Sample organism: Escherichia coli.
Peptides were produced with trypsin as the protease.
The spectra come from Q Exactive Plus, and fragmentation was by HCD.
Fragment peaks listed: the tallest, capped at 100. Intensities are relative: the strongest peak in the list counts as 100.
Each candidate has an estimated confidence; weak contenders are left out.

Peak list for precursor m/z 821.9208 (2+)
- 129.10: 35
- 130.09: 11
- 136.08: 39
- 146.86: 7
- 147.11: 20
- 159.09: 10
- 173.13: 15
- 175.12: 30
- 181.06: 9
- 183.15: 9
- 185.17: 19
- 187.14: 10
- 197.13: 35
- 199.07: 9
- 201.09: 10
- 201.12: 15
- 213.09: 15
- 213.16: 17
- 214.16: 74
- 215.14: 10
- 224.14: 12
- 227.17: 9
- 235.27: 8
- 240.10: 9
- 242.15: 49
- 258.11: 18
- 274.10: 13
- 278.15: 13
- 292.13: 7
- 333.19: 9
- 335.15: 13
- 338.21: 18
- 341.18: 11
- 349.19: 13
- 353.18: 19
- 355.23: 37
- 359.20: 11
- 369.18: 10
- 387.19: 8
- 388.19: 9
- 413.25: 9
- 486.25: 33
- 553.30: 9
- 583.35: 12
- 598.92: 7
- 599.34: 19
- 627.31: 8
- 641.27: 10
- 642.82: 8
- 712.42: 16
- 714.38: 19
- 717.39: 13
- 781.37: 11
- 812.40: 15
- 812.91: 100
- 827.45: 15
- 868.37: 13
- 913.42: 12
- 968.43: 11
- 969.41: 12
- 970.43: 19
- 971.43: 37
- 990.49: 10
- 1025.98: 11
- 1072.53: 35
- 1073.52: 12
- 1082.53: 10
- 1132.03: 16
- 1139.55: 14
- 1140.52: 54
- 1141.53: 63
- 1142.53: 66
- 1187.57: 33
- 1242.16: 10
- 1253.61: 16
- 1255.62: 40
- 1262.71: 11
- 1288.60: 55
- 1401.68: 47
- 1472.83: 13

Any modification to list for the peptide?
The answer is no.

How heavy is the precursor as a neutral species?
1641.827 Da, the result of (m/z minus 1.00728) times 2.

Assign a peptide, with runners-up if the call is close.
QLLTDNMDILHAMK (prob. 0.99)

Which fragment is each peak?
y1-H2O: 129.10
y1-NH3: 130.09
y1: 147.11
a2: 214.16
b2-H2O: 224.14
b2: 242.15
y2: 278.15
b3-NH3: 338.21
y3: 349.19
b3: 355.23
y4: 486.25
b5-H2O: 553.30
y5: 599.34
y6: 712.42
precursor-H2O^2: 812.91
y7: 827.45
b8-H2O: 913.42
y9: 1072.53
y10: 1187.57
y11: 1288.60
y12: 1401.68

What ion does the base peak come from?
m/z: 812.91 | Ion: precursor-H2O^2 | Description: the whole peptide after loss of water

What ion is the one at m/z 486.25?
The signal at m/z 486.25 corresponds to y4, namely the last 4 residues (HAMK), charge 1+.